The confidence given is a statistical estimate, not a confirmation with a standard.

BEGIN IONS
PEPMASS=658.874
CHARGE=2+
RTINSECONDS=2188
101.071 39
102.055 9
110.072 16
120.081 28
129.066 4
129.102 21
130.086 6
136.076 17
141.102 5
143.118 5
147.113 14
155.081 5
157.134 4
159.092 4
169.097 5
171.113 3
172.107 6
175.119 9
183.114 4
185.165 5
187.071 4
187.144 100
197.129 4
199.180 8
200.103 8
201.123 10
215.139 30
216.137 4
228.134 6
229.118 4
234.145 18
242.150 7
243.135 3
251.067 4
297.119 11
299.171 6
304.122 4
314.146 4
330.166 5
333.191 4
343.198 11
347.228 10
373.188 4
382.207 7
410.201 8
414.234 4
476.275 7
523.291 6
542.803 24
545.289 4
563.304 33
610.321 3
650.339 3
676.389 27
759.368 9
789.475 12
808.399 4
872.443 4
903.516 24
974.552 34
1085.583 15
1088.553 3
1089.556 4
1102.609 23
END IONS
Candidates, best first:
  TLQANLLSEISK (prob. 99%)
Cleavages seen: 10 of 11; Neutral mass: 1315.733 Da; Order not shown by the fragments: T1-L2
Peak labels:
m/z 101.07: Q immonium
m/z 102.06: E immonium
m/z 129.10: y1-H2O
m/z 130.09: y1-NH3
m/z 147.11: y1
m/z 172.11: int QA-CO
m/z 183.11: int LS-H2O
m/z 187.14: a2
m/z 197.13: b2-H2O
m/z 200.10: int QA
m/z 201.12: int LS
m/z 215.14: b2
m/z 216.14: y2-H2O
m/z 228.13: int NL
m/z 234.15: y2
m/z 242.15: int LQ
m/z 243.14: int EI
m/z 299.17: int ANL
m/z 314.15: int QAN
m/z 330.17: int LSE
m/z 343.20: b3
m/z 347.23: y3
m/z 414.23: b4
m/z 476.28: y4
m/z 542.80: y10-H2O 2+
m/z 545.29: y5-H2O
m/z 563.30: y5
m/z 676.39: y6
m/z 789.48: y7
m/z 903.52: y8
m/z 974.55: y9
m/z 1085.58: y10-NH3
m/z 1102.61: y10

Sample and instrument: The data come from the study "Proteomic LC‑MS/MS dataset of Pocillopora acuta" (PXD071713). The biological source of the sample is Pocillopora acuta. The sample was digested using trypsin. MS/MS on Q Exactive HF, fragmentation by HCD.